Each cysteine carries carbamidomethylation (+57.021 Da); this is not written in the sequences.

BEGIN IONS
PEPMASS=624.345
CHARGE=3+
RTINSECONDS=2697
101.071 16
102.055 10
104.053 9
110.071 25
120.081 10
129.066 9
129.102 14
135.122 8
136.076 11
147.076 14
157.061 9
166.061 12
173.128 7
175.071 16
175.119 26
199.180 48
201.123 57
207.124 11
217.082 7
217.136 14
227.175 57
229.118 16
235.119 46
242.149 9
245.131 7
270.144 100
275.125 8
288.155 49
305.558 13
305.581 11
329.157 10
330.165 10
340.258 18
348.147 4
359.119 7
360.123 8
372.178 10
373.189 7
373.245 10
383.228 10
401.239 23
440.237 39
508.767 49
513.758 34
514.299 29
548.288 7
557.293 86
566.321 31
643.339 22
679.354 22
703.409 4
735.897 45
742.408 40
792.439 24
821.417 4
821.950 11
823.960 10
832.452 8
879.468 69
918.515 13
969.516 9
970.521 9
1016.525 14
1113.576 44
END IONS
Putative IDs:
* SSLIILMPHHVEPLER: 0.99
Mods: none
Elemental formula: C84H139N23O23S
Calculated monoisotopic mass: 1870.0135 Da
Share of listed intensity explained: 81%
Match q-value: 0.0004
Protein match: Serpin H1 (Serpinh1, P19324)
Location: 264-279
Protein's organism: Mus musculus
Peptide ends: one end was not made by the enzyme
Fragment assignments: 102.06 [E immonium], 104.05 [M immonium], 110.07 [H immonium], 147.08 [a2], 157.06 [b2-H2O], 173.13 [SL-CO internal], 175.07 [b2], 175.12 [y1], 199.18 [LI-CO internal], 201.12 [SL internal], 207.12 [PH-CO internal], 217.14 [LM-CO internal], 227.18 [LI internal], 229.12 [VE internal], 235.12 [PH internal], 245.13 [LM internal], 270.14 [b3-H2O], 275.13 [HH internal], 288.16 [b3], 340.26 [LII internal], 372.18 [PHH internal], 373.25 [a4], 383.23 [b4-H2O], 401.24 [b4], 440.24 [y7(2+)], 508.77 [y8(2+)], 514.30 [y4], 548.29 [y9-H2O(2+)], 557.29 [y9(2+)], 566.32 [y14(3+)], 643.34 [y5], 679.35 [y11(2+)], 735.90 [y12(2+)], 742.41 [y6], 792.44 [y13(2+)], 879.47 [y7], 1016.53 [y8], 1113.58 [y9]

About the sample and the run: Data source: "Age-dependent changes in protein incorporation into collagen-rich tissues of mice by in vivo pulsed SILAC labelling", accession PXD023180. The sample was obtained from Mus musculus. The sample: treatment: pulsed SILAC heavy lysine diet. Protease used: trypsin. The peptide ions were fragmented by HCD.